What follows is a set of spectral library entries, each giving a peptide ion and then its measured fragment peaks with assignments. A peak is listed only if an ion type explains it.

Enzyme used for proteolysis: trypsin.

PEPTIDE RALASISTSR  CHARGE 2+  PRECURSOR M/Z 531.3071
905.506(32) y9
887.495(12) b9
859.496(10) a9
834.465(19) y8
800.455(7) b8
721.384(15) y7
699.413(8) b7
650.348(11) y6
612.382(15) b6
584.387(9) a6
522.794(100) p-NH3++
522.303(28) p-H2O++
499.303(13) b5
316.668(19) y6-H2O++
245.124(17) y2-NH3
211.119(11) b2-NH3
175.119(84) y1
158.092(21) y1-NH3
157.108(21) y1-H2O
Certainty: near certain